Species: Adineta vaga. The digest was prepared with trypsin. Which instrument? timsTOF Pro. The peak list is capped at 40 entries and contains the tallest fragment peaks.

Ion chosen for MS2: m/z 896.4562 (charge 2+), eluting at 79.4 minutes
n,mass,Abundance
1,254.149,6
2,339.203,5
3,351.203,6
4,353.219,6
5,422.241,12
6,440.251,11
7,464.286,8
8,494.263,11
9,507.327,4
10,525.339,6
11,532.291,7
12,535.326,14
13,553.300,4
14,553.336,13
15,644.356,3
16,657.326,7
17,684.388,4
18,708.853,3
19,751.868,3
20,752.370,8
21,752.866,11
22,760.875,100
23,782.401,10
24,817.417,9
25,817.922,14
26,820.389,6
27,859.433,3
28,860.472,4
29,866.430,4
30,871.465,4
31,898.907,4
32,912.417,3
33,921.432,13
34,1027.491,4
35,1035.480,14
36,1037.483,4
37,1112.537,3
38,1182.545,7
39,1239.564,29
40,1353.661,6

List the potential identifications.
ASLPALGFNTYYFEAK, very high

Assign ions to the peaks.
760.875	y13²⁺
1239.564	y10
1035.480	y8
535.326	b6-H2O
817.922	y14²⁺ 13C
553.336	b6
921.432	y7
422.241	b5-H2O
440.251	b5
494.263	y4
752.866	y13-NH3²⁺ 13C
817.417	y14²⁺
752.370	y13-NH3²⁺
1182.545	y9
657.326	y5
351.203	b4-H2O
254.149	b3-H2O
525.339	a6
820.389	y6
339.203	internal PALG
871.465	b9
751.868	y13-H2O²⁺

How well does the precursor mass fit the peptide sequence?
Since the calculated m/z is 896.4512, the error works out to +5.5 ppm.

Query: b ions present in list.
b5, b6 and b9.

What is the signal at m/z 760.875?
The peak at m/z 760.875 is assigned to y13²⁺, which represents the last 13 residues (PALGFNTYYFEAK), charge 2+.

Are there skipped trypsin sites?
The peptide contains none.